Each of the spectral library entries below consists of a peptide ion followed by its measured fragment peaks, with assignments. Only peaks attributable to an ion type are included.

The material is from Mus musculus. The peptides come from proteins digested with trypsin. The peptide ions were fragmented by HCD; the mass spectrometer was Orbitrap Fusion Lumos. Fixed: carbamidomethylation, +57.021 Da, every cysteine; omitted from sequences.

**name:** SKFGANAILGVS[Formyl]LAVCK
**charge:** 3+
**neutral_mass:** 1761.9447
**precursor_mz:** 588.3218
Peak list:
• 147.1128; 66 y1
• 201.1230; 79 int(S[Formyl]L-28)
• 216.1342; 103 b2
• 229.1180; 68 int(S[Formyl]L)
• 260.1068; 57 int(VC)
• 282.1447; 77 int(S[Formyl]LA-18)
• 289.1317; 51 y2-18
• 300.1554; 58 int(S[Formyl]LA)
• 307.1435; 438 y2
• 338.6749; 59 b7^2+
• 406.2120; 268 y3
• 477.2495; 278 y4
• 590.3330; 126 y5
• 605.3047; 120 b6
• 658.3332; 66 b7-18
• 659.3141; 106 b7-17
• 676.3411; 743 b7
• 687.3492; 112 y6-18
• 705.3602; 547 y6
• 761.4293; 75 a8
• 772.3995; 158 b8-17
• 789.4249; 444 b8
• 804.4283; 148 y7
• 861.4490; 999 y8
• 902.5059; 109 b9
• 942.5039; 64 b10-17
• 959.5299; 181 b10
• 974.5339; 554 y9
Match confidence: probable, 90%